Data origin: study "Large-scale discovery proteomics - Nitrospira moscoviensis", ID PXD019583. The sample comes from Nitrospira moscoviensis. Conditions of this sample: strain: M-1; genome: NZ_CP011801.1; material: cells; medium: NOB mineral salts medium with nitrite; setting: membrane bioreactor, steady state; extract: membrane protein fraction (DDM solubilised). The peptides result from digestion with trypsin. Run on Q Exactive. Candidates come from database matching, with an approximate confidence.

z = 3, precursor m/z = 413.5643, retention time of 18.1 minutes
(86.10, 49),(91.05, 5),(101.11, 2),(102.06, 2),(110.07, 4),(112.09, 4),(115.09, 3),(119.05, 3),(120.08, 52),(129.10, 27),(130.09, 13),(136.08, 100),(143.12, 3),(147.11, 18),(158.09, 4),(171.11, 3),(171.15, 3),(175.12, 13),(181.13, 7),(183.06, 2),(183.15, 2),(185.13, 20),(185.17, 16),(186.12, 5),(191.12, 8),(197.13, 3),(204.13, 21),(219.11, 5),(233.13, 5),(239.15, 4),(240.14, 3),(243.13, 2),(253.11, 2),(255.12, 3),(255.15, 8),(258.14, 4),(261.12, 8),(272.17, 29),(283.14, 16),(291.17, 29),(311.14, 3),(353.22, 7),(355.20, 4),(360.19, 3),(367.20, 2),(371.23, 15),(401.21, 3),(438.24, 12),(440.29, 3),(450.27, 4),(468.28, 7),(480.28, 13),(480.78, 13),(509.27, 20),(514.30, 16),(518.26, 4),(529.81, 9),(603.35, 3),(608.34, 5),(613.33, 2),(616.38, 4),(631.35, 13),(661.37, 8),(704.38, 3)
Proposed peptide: KEIPYVAFSGK
Confidence: very strong, 99%
Mods: none
Molecular formula: C59H91N13O16
Monoisotopic mass: 1237.6707 Da
Precursor error: +0.3 ppm
Backbone bonds with an ion: 9 of 10
Precursor neutral mass: 1237.671 Da
Labelled peaks: immonium L/I (86.10), a1+ (101.11), immonium E (102.06), immonium F (120.08), y1-H2O+ (129.10), y1-NH3+ (130.09), immonium Y (136.08), internal VA-CO (143.12), y1+ (147.11), internal VA (171.11), y2-H2O+ (186.12), internal AF-CO (191.12), y2+ (204.13), internal AF (219.11), internal PY-CO (233.13), b2-H2O+ (240.14), internal EI (243.13), b2+ (258.14), internal PY (261.12), y3+ (291.17), b3-H2O+ (353.22), internal PYV (360.19), b3+ (371.23), y4+ (438.24), a4+ (440.29), b4-H2O+ (450.27), b4+ (468.28), y5+ (509.27), a5+ (603.35), y6+ (608.34), b5-H2O+ (613.33), b5+ (631.35)